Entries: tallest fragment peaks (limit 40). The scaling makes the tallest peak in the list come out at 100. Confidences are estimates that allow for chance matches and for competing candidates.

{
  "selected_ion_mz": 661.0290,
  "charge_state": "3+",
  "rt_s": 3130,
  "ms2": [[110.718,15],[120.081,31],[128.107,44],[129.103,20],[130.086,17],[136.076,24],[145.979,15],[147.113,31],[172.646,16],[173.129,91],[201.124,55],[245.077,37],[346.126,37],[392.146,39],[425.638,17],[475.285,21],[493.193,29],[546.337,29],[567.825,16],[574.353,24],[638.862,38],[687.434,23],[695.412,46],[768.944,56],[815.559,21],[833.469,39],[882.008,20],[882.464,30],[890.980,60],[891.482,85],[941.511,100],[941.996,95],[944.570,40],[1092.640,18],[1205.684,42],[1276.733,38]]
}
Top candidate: VTDEFLANFEKLVNTIK
How sure: very strong, 99%
Mods: none
Chemical formula: C91H145N21O28
Calculated mass: 1980.0568 Da
Precursor error: +4.2 ppm
Explained intensity: 78%
Protein match: Cytosol non-specific dipeptidase (Celly_0270, F0RH67)
Organism: Cellulophaga lytica
Fragment ions: 120.08 -> imm. F; 129.10 -> y1-H2O; 130.09 -> y1-NH3; 147.11 -> y1; 173.13 -> a2; 201.12 -> b2; 245.08 -> internal DE; 346.13 -> internal TDE; 392.15 -> internal DEF; 475.29 -> y4; 493.19 -> internal TDEF; 546.34 -> y9++; 574.35 -> y5; 638.86 -> y11++; 687.43 -> y6; 695.41 -> y12++; 768.94 -> y13++; 833.47 -> y14++; 882.46 -> y15-NH3++; 890.98 -> y15++; 891.48 -> y15++ M+1; 941.51 -> y16++; 944.57 -> y8; 1205.68 -> y10; 1276.73 -> y11

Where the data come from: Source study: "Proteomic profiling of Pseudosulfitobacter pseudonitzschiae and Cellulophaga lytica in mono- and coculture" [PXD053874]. The study covers Cellulophaga lytica and Pseudosulfitobacter pseudonitzschiae. Sample details: material: cells from agar colonies; medium: RMAR agar (1.2% agar). The protease here was trypsin. Data were collected with HCD fragmentation on Orbitrap Exploris 480.